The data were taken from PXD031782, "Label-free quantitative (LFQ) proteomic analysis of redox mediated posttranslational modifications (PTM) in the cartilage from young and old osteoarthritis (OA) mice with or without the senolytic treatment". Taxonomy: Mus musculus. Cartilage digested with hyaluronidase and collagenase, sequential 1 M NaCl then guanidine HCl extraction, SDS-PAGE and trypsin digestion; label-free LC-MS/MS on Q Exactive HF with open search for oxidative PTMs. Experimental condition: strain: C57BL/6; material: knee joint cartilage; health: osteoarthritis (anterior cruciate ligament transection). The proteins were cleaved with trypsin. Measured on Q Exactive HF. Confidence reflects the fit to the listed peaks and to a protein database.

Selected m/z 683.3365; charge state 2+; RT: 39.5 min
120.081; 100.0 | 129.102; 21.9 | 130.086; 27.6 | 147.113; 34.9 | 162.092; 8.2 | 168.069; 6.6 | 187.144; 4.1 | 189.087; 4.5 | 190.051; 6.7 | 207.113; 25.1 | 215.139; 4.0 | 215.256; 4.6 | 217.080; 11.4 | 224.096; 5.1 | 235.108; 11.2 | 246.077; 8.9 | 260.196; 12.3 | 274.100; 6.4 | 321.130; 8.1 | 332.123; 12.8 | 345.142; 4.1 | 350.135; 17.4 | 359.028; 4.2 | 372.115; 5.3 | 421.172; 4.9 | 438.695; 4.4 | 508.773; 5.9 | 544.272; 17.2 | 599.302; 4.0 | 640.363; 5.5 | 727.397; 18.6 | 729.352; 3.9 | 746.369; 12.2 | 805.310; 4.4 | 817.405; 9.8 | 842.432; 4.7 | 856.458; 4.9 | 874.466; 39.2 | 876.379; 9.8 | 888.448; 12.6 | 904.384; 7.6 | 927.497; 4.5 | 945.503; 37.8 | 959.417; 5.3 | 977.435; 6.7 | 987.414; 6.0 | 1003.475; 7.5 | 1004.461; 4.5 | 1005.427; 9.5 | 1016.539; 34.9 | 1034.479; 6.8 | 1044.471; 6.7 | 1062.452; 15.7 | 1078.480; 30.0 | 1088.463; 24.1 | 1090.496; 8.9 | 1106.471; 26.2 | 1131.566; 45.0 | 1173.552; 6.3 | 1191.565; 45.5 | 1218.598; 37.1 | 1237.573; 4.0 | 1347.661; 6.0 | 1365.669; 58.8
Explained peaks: -
Peptide candidates: no peptide assigned
Observed mass: 1364.658 Da